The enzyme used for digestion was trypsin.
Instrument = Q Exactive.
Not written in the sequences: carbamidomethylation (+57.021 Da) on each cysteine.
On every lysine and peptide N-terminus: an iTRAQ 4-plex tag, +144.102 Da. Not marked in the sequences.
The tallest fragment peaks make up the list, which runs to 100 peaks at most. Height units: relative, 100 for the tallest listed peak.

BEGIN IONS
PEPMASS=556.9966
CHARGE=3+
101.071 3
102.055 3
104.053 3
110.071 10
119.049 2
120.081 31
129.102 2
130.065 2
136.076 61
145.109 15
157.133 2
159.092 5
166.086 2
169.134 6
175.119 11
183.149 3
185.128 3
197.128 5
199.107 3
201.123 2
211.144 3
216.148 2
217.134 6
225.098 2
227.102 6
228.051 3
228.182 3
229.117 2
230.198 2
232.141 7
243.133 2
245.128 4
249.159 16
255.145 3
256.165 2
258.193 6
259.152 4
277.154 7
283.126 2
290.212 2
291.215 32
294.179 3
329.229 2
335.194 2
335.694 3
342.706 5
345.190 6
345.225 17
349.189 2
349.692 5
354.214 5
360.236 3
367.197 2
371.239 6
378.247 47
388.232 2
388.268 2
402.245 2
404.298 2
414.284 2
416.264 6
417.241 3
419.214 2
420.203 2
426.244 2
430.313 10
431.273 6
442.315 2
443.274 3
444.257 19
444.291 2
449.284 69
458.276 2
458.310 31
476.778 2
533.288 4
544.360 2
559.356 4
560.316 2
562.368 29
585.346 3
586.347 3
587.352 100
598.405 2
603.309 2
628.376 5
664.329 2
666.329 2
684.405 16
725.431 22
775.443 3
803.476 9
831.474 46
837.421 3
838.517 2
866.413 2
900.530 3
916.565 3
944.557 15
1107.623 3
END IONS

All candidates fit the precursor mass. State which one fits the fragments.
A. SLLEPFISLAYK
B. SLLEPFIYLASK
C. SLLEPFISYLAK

SLLEPFIYLASK, candidate B.

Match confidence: confident
Fragment assignments:
y1 291.22
y2 378.25
y3 449.28
y4 562.37
y5 725.43
y6 838.52
b1 232.14
b2 345.23
b3 458.31
b4 587.35
b5 684.41
b6 831.47
b7 944.56
b8 1107.62
y2-H2O 360.24
y3-H2O 431.27
y4-H2O 544.36
y5-H2O++ 354.21
a3 430.31
a4 559.36
a6 803.48
a7 916.57
LA-CO internal 157.13
LA internal 185.13
EP-CO internal 199.11
PF-CO internal 217.13
EP internal 227.10
LE internal 243.13
PF internal 245.13
IY-CO internal 249.16
IY internal 277.15
imm. E 102.06
imm. F 120.08
imm. Y 136.08
cleaved tag 145.11